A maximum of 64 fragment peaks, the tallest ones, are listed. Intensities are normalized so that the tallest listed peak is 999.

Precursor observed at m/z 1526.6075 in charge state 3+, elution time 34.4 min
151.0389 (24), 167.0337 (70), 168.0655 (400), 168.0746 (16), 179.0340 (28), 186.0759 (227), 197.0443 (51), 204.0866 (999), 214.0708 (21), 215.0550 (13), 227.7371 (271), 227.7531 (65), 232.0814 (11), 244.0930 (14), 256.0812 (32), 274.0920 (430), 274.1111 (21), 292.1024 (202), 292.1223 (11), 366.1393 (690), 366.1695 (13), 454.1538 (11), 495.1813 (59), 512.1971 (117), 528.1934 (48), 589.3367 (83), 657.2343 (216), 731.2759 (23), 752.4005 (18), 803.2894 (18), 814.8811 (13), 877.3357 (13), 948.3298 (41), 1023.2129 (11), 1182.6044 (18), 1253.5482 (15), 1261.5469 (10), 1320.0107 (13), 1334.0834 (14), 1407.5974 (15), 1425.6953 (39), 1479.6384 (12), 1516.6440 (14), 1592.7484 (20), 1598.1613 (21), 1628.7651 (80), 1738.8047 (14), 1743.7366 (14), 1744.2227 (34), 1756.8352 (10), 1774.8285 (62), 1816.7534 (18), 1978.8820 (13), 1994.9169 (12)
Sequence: NESLETYPLTMK carrying about 3152 Da of N-glycan of unsettled composition
P(correct): 90%
Measured neutral mass: 4576.801 Da
Peak labels: [(589.3367, "y5"), (752.4005, "y6"), (1182.6044, "y10"), (244.0930, "b2"), (168.0655, "ox HexNAc-2H2O"), (186.0759, "ox HexNAc-H2O"), (204.0866, "ox HexNAc"), (274.0920, "ox NeuAc-H2O"), (292.1024, "ox NeuAc"), (366.1393, "ox HexHexNAc"), (528.1934, "ox Hex2HexNAc"), (657.2343, "ox HexHexNAcNeuAc"), (814.8811, "Y1 2+"), (1425.6953, "Y0"), (1628.7651, "Y1")]

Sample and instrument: Protease for the digest: trypsin. Note that fragmentation was by HCD.